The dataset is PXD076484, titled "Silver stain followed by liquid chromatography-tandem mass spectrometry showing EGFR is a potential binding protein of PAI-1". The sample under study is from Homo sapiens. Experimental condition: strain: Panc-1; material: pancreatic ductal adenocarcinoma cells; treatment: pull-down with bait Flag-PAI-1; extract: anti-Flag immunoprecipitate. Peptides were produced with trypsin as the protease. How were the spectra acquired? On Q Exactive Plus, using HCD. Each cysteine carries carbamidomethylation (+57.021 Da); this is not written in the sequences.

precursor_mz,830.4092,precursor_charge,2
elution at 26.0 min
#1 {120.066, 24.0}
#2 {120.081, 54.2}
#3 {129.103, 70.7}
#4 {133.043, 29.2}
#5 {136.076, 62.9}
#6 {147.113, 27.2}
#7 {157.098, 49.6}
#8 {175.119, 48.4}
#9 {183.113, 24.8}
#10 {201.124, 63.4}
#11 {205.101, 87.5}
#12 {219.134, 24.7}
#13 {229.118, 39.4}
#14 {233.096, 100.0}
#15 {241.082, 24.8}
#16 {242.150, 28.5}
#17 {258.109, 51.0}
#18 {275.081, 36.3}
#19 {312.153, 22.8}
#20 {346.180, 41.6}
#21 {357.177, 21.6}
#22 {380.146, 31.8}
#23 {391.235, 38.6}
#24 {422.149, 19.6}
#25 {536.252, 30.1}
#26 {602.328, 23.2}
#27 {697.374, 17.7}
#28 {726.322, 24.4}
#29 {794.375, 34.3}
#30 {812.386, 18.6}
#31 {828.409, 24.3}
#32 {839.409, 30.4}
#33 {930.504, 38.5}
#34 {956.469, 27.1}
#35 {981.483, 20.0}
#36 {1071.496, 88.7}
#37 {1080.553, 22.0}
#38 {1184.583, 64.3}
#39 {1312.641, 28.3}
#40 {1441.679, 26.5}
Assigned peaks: 120.066 -> y1 +T, 219.134 -> y2 +V, 233.096 -> b2 +TM, 346.180 -> b3 +L, 697.374 -> b6 +ITH, 828.409 -> b7 +M, 956.469 -> b8 +Q, 1071.496 -> b9 +D, 536.252 -> b9 2+, 1184.583 -> b10 +L, 1312.641 -> b11 +Q, 1441.679 -> b12 +E, 201.124 -> y2-H2O, 205.101 -> a2, 229.118 -> int. DL, 242.150 -> int. LQ, 258.109 -> int. QE, 357.177 -> int. QDL
Ranked matches:
1. TMLITHMQDLQEVT (0.99)
PTMs: none
Elemental formula: C70H118N18O24S2
Monoisotopic mass: 1658.8008 Da
Share of listed intensity explained: 51%
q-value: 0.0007
Organism: Homo sapiens
Measured neutral mass: 1658.804 Da
Cleavage: one end was not made by the enzyme